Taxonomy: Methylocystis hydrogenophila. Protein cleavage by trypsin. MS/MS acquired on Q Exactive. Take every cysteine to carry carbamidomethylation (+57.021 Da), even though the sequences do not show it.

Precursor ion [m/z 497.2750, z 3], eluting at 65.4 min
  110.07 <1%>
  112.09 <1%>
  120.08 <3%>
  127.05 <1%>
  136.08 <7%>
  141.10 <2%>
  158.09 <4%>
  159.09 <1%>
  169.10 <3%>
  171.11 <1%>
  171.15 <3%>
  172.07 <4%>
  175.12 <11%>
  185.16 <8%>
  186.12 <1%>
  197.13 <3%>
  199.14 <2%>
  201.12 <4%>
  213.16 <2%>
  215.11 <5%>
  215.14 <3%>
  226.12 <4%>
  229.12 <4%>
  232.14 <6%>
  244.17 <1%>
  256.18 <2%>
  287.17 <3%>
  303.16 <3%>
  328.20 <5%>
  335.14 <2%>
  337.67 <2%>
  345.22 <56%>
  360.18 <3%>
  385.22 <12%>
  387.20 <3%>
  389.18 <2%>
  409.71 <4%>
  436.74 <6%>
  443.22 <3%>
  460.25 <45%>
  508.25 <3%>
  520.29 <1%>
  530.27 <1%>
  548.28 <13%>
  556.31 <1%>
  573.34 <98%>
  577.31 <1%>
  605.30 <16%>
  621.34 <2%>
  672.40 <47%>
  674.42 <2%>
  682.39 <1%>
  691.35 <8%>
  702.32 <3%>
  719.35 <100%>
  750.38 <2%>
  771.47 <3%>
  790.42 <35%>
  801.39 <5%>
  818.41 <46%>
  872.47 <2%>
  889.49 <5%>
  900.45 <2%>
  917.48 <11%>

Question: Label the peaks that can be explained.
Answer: y1+ (175.12), y2+ (232.14), y3+ (345.22), y4+ (460.25), y5+ (573.34), y5++ (287.17), y6+ (672.40), y7+ (771.47), b2+ (256.18), b3+ (385.22), b4+ (548.28), b5+ (605.30), b5++ (303.16), b6+ (719.35), b6++ (360.18), b7+ (818.41), b7++ (409.71), b8+ (917.48), y1-NH3+ (158.09), y2-NH3+ (215.11), y3-NH3+ (328.20), y4-NH3+ (443.22), y5-NH3+ (556.31), b2-NH3++ (120.08), b4-H2O+ (530.27), b6-NH3+ (702.32), b7-NH3+ (801.39), b8-NH3+ (900.45), a4+ (520.29), a5+ (577.31), a6+ (691.35), a7+ (790.42), a8+ (889.49), internal-LG (171.11), internal-VV-CO (171.15), internal-GN (172.07), internal-VI-CO (185.16), internal-VV (199.14), internal-VE-CO (201.12), internal-VI (213.16), internal-VE (229.12), internal-YGN (335.14), R-NH3 immonium (112.09), Y immonium (136.08)

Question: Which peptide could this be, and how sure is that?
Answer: RVEYGNVVIDLGR
Probability: 99%
Competing matches: none in contention

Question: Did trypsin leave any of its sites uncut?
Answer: Missed sites: 1, after R1.